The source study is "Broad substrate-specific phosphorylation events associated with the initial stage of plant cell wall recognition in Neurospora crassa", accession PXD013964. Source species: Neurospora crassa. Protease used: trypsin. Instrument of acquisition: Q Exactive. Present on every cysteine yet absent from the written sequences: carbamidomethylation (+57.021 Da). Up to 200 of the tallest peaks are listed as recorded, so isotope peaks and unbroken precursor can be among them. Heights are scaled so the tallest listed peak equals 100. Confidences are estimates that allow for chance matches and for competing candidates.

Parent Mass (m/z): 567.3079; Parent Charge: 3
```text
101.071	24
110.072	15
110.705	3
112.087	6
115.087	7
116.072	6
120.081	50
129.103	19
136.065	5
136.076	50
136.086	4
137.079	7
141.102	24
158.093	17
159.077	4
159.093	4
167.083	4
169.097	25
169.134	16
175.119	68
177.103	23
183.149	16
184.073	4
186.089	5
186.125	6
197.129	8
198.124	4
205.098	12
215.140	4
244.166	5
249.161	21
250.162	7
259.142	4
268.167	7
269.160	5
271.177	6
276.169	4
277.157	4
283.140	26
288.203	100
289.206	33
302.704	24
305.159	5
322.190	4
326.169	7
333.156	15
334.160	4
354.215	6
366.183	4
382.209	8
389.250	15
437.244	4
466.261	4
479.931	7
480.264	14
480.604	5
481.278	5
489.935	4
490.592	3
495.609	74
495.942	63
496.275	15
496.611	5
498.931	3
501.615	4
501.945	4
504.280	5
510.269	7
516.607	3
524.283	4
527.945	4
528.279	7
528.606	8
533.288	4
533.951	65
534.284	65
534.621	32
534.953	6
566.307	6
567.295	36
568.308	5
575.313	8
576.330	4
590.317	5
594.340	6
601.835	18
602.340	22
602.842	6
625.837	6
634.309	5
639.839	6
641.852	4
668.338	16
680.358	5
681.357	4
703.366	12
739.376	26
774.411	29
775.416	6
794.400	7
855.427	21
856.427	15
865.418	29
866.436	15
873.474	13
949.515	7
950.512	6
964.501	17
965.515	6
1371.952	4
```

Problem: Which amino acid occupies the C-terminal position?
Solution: The residue is arginine (R).

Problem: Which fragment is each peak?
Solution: imm Q (101.071), imm R-17 (112.087), imm F (120.081), y1-17 (158.093), y1 (175.119), a2 (177.103), y3-18^2 (186.125), b2 (205.098), y2-17 (259.142), y2 (276.169), internal-PAN (283.140), a3 (305.159), b3 (333.156), b3+i (334.160), internal-PANV (382.209), y3 (389.250), y8^2 (437.244), internal-PANVV (481.278), y4 (504.280), y5 (575.313), y6 (703.366), y7 (774.411), y7+i (775.416), y8 (873.474)

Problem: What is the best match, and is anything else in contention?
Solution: GFQLPANVVAQADLTR (confidence 99%)

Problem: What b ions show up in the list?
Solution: b2 and b3.